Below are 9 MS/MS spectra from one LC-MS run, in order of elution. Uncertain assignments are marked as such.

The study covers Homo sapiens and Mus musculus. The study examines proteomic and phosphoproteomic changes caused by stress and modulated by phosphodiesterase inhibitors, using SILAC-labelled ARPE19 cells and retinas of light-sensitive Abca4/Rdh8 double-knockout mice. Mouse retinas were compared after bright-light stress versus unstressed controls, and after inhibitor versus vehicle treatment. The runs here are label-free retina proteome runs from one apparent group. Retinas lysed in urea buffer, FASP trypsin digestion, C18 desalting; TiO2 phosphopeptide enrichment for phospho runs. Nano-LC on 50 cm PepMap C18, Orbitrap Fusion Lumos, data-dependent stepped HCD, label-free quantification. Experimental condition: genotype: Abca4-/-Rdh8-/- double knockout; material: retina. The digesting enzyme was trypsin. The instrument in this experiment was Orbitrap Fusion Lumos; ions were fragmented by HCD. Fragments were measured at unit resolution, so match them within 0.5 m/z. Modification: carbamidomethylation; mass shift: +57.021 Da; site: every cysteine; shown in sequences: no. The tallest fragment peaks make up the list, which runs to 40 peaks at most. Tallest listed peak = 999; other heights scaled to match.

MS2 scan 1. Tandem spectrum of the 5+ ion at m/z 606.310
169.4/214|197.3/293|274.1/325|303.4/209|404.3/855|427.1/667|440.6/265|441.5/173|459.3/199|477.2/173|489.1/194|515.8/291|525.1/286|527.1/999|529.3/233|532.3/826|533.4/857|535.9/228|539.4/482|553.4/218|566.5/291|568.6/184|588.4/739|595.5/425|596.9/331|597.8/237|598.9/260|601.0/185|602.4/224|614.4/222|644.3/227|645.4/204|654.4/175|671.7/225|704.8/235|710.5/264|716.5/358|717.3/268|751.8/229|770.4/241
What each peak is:
- 404.3: y3
- 532.3: y4
- 459.3: y8^2
- 716.5: y19^3
- 440.6: b8^2
- 489.1: b9^2
- 595.5: b11^2
- 477.2: b4-NH3
Candidate: VHKEDDGVPVICQVEHPAVTGNLQTQR at M+1 - 0.45

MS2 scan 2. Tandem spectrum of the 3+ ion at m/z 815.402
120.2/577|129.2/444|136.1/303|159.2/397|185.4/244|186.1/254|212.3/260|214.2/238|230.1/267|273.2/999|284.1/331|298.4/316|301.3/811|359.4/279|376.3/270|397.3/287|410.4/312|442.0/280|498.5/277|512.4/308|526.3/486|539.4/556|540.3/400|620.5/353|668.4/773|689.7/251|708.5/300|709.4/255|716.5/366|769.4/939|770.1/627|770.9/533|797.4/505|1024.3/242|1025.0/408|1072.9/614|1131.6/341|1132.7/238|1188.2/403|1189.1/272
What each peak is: nothing assigned
Candidate: no confident match

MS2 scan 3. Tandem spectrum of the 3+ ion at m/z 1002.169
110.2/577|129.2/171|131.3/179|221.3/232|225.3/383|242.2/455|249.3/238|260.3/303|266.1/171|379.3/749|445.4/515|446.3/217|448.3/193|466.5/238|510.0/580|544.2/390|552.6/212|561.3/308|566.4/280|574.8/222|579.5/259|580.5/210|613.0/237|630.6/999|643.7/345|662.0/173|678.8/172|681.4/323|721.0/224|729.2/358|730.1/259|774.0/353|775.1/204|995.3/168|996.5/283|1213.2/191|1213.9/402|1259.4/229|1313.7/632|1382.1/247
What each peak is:
- 260.3: y2
- 445.4: y4
- 643.7: y6
- 774.0: y14^2
- 1213.2: y22^2
- 1382.1: y25^2
- 242.2: b2
- 379.3: b3
- 579.5: b5
- 566.4: b10^2
- 630.6: b11^2
- 678.8: b12^2
- 729.2: b13^2
- 129.2: y1-H2O
- 448.3: b4-H2O
- 561.3: b5-H2O
- 544.2: y5 or y10^2
- 110.2: immonium H
Candidate: IQHSITAQDHQPTPDSCIISMVVGQLK at M+1 - 0.50

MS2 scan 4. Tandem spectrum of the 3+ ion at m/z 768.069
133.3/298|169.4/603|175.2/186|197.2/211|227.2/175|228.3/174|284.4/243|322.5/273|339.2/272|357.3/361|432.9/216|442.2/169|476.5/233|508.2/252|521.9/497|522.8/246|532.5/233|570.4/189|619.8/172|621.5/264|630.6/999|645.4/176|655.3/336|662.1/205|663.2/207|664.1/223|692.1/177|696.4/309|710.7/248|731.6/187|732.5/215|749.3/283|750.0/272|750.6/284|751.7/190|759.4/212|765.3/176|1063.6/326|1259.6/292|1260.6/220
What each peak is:
- 175.2: y1
- 749.3: y6
- 1063.6: y10
- 532.5: y10^2
- 1259.6: y12
- 630.6: y12^2
- 710.7: y13^2
- 696.4: b6
- 442.2: b8^2
- 521.9: b9^2
- 570.4: b10^2
- 619.8: b11^2
- 663.2: b12^2
- 692.1: b13^2
- 645.4: y5-NH3
- 731.6: y6-H2O
- 621.5: y12-H2O^2
- 765.3: b7-H2O
- 1260.6: y12+i
Candidate: ARPEELSVCPVSGGLSNLLFR at M+1 - 0.80

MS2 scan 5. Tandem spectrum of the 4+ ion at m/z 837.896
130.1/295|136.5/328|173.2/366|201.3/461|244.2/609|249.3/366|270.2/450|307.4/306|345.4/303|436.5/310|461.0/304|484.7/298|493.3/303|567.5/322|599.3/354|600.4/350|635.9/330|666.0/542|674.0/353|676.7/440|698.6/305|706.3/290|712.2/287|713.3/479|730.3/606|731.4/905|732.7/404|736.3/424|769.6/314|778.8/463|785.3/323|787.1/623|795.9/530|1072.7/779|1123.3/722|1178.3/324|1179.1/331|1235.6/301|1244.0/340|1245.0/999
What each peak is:
- 307.4: y2
- 599.3: y4
- 736.3: y5
- 666.0: y10^2
- 787.1: y12^2
- 1072.7: y17^2
- 1123.3: y18^2
- 1245.0: y20^2
- 201.3: b2
- 130.1: y1-NH3
- 173.2: a2
Candidate: LSSPVTYIDQTDDN(deam)IIIETLNHEHYECK - 0.60 / LSSPVTYIDQTDDNIIIETLNHEHYECK at M+1 - 0.20 / LSSPVTYIDQTDDNIIIETLN(deam)HEHYECK - 0.10

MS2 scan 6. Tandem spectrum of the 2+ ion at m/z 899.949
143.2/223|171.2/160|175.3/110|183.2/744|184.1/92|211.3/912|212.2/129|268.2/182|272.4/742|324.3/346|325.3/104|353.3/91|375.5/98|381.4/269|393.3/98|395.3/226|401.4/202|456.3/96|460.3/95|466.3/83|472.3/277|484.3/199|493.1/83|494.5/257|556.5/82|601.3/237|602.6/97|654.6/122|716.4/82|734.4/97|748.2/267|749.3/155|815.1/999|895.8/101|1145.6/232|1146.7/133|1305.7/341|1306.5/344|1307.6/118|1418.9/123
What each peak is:
- 175.3: y1
- 272.4: y2
- 401.4: y3
- 472.3: y4
- 601.3: y5
- 1145.6: y9
- 1305.7: y10
- 1418.9: y11
- 815.1: y13^2
- 171.2: b2
- 268.2: b3
- 381.4: b4
- 494.5: b5
- 654.6: b6
- 143.2: a2
- 353.3: a4
- 1146.7: y9+i
Candidate: AVPLLCSYFFEAEPR - 0.99
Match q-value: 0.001 | Peptide ends: one end was not made by the enzyme | Order not shown by the fragments: A1-V2, S7-F10

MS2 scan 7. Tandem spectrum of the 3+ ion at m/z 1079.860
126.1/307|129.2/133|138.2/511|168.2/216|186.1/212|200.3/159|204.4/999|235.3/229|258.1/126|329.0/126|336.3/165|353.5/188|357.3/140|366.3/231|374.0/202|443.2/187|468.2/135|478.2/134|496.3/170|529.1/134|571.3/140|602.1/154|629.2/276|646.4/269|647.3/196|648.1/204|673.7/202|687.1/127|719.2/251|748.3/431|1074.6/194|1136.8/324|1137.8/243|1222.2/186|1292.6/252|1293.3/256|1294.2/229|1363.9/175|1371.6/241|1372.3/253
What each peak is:
- 648.1: y5
- 719.2: y6
- 1292.6: y11
- 1074.6: y20^2
- 629.2: b5
- 602.1: b10^2
Candidate: EEIKEPESFNAAAQEAEAPYISIACDLIK at M+1 - 0.80

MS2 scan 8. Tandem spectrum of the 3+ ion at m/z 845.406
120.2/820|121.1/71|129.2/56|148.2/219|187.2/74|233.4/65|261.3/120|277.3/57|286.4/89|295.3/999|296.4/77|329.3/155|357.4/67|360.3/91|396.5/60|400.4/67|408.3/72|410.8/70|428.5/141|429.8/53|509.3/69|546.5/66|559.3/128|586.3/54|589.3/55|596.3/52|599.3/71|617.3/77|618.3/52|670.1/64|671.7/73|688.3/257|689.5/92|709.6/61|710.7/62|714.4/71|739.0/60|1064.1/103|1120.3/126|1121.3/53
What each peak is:
- 148.2: y1
- 295.3: y2
- 408.3: y3
- 329.3: b4
- 428.5: b5
- 559.3: b6
- 688.3: b7
- 1120.3: b21^2
- 277.3: y2-H2O
- 400.4: a5
- 120.2: immonium F
- 689.5: b7+i
Candidate: AAGEVMEPANLLAEEKDEDLLFE at M+1 - 0.70 / AAGEVMEPAN(deam)LLAEEKDEDLLFE - 0.15
Deamidation and a 13C precursor both add about 1 Da.

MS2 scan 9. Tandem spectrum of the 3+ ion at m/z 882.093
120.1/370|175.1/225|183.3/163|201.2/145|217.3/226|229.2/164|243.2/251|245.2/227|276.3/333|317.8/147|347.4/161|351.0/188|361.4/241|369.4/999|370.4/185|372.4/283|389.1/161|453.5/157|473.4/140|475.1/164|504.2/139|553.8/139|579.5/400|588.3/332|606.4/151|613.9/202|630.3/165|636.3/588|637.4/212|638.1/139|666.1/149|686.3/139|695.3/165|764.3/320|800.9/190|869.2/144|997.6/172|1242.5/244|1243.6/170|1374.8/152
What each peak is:
- 175.1: y1
- 369.4: y3
- 579.5: y5
- 636.3: y6
- 201.2: b2
- 588.3: b5
- 666.1: b13^2
- 764.3: y7 or y14^2
- 120.1: immonium F
- 370.4: y3+i
- 637.4: y6+i
Candidate: AEEEEGGVEEGDVFLAFAQGPIPPR at M+1 - 0.90
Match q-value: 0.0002 | Order not shown by the fragments: A1-E2, G6-V13, F14-Q19, P21-I22